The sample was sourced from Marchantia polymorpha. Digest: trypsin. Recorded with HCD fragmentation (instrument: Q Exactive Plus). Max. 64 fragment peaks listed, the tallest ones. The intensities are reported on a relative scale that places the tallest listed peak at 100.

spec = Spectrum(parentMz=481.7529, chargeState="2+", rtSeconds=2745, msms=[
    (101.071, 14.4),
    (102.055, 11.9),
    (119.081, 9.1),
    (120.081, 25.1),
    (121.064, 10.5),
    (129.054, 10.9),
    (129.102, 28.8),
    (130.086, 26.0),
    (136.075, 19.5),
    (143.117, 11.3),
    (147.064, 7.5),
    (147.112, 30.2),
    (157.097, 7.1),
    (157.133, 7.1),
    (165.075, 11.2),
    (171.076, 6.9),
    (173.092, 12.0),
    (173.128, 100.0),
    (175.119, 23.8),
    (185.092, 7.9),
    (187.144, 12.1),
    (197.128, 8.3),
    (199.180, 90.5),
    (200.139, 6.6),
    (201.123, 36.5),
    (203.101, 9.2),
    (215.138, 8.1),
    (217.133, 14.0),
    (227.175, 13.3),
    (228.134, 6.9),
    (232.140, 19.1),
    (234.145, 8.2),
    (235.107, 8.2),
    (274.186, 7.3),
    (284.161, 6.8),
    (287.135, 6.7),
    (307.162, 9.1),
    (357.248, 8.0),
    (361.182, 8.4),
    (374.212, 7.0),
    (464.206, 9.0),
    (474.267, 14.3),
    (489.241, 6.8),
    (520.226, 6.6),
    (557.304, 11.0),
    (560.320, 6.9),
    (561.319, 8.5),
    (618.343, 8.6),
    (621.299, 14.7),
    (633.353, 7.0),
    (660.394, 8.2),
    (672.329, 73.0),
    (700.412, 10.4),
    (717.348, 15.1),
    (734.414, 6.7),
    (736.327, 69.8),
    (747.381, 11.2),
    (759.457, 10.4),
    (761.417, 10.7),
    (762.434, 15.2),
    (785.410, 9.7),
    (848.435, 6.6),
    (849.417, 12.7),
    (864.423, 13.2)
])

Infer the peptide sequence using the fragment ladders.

Precursor at m/z 481.7529 and 2+, hence neutral mass 961.491 Da.

Reading the y ions from the C-terminus, with water plus a proton (19.018) as the start:
y1 175.119: +156.101 = R
y2 232.140: +57.021 = G
y3 361.182: +129.042 = E
y4 474.267: +113.085 = L/I
y5 621.299: +147.032 = M(+15.99)
y6 736.327: +115.028 = D
y7 849.417: +113.090 = L/I
Spacing between the final y ion and MH+: 113.08 = L/I

The b ladder begins at 1.007 (a proton) and is read from the N-terminus:
b2 227.175: +226.168 = a mass that would fit L/I + L/I
b4 489.241: +262.066 = perhaps D + M(+15.99), or M + M (order unknown)

The matched peptide reads LIDM(ox)LEGR and has a calculated mass of 961.490 Da. The steps do not tell L from I, so the letters chosen there are not shown by the ladders.

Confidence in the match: 99%
Peak identities: y1 175.119, y2 232.140, y3 361.182, y4 474.267, y5 621.299, y6 736.327, y7 849.417, b2 227.175, b4 489.241, y5-CH4SO 557.304, y6-CH4SO 672.329, y7-CH4SO 785.410, a2 199.180, Imm-E 102.055